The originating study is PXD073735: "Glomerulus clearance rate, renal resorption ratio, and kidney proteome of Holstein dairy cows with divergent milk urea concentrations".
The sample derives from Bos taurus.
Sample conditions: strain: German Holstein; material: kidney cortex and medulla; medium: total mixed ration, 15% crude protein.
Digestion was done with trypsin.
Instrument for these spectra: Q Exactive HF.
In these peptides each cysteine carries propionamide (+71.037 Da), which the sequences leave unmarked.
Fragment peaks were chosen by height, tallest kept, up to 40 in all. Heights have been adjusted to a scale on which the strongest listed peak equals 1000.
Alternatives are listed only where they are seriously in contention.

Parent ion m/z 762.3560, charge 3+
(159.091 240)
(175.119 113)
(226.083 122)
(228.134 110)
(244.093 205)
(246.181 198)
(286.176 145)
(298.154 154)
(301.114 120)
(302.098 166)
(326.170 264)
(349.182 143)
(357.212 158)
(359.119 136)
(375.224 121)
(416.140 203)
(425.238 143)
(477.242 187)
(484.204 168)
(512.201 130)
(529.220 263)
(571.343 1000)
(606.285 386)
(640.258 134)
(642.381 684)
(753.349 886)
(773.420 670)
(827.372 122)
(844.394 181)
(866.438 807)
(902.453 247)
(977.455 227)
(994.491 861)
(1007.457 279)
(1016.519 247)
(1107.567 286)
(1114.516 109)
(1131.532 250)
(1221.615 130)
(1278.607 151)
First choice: WKTANDAGYFDNEMAPVEVK
Reliability: 0.99
Next best: none close
Modifications: none | Elemental formula: C102H149N25O33S | Theoretical neutral mass: 2284.0470 Da | Mass error: -0.4 ppm | Share of listed intensity explained: 53% | Bonds covered: 10 of 19 | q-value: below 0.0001 | Source protein: 3-ketoacyl-CoA thiolase, mitochondrial (ACAA2, Q3T0R7) | Taxon: Bos taurus
Annotated peaks:
159.091	immonium W
226.083	int(NE-H2O)
244.093	int(NE)
246.181	y2
286.176	y5++
298.154	b2-NH3
301.114	int(AND)
326.170	int(PVE)
357.212	y3-H2O
359.119	int(DNE)
375.224	y3
425.238	int(PVEV)
571.343	y5
642.381	y6
773.420	y7
827.372	b8-NH3
844.394	b8
902.453	y8
1007.457	b9
1016.519	y9
1114.516	y10-NH3
1131.532	y10
1278.607	y11
Probably mixed in: DGENLQLFEQSSR, charge 2, m/z 761.86; its peaks: y1 175.119, b3 302.098, y3 349.182, b4 416.140, y4 477.242, y5 606.285, y6 753.349, y7 866.438, y8 994.491, y10 1221.615